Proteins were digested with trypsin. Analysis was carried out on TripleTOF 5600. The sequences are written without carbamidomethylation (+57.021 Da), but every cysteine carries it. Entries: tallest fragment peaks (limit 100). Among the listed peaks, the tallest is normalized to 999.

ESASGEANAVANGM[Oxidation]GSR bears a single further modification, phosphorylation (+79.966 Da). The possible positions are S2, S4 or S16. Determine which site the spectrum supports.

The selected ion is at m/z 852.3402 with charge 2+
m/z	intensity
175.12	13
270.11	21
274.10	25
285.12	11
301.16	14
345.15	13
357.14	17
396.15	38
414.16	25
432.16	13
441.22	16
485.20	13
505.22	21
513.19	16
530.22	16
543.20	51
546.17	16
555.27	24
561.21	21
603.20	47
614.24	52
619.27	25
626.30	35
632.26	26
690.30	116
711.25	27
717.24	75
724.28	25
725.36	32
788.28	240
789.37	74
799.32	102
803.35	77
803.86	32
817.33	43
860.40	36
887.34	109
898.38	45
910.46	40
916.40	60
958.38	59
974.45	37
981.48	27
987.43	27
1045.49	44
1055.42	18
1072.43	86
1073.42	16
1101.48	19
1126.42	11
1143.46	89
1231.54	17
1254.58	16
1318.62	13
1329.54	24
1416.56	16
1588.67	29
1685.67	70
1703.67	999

Looking at y7 at 788.28, y8 at 887.34 and y11 at 1143.46, the match is with S16, not with S4. y7 at 788.28, y8 at 887.34 and y11 at 1143.46 will fit S16 but will not fit S2. The modification is located at S16, i.e. ESASGEANAVANGM[Oxidation]GS[Phospho]R.

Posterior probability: 0.99
Peak assignments:
  175.12 y1
  270.11 b3-H2O
  274.10 int(SGE)
  301.16 y3-H3PO4
  357.14 b4-H2O
  414.16 b5-H2O
  432.16 b5
  505.22 y5-H3PO4
  543.20 b6-H2O
  546.17 y4
  561.21 b6
  603.20 y5
  614.24 b7-H2O
  619.27 y6-H3PO4
  632.26 b7
  690.30 y7-H3PO4
  717.24 y6
  788.28 y7
  789.37 y8-H3PO4
  799.32 b9-H2O
  803.35 prec-H3PO4++
  817.33 b9
  860.40 y9-H3PO4
  887.34 y8
  898.38 b10-H2O
  916.40 b10
  958.38 y9
  974.45 y10-H3PO4
  987.43 b11
  1045.49 y11-H3PO4
  1072.43 y10
  1101.48 b12
  1126.42 y11-NH3
  1143.46 y11
  1231.54 y13-H3PO4
  1329.54 y13
  1416.56 y14
  1703.67 prec